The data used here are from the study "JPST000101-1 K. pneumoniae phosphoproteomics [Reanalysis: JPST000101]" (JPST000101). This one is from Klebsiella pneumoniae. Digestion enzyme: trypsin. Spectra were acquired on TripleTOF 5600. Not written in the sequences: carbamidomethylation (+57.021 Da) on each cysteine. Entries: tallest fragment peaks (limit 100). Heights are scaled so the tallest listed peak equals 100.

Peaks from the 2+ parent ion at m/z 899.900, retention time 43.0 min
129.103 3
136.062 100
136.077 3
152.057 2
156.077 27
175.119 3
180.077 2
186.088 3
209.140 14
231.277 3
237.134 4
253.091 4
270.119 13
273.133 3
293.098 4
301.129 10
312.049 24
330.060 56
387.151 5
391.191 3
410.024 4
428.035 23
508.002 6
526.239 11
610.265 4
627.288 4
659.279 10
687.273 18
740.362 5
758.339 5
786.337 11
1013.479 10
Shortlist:
1) DGVDYHVSADLTGQANH (99%)
PTMs: none; Molecular formula: C75H111N23O29; Bond coverage: 8 of 16; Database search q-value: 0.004; Stretches of unproven order: D1-D4, Y5-H6, S8-D10, G13-A15
What each peak is: 156.077 (y1) | 270.119 (y2) | 526.239 (y5) | 627.288 (y6) | 740.362 (y7) | 1013.479 (y10) | 387.151 (b4) | 687.273 (b6) | 786.337 (b7) | 253.091 (y2-NH3) | 610.265 (y6-NH3) | 659.279 (a6) | 136.077 (imm(Y))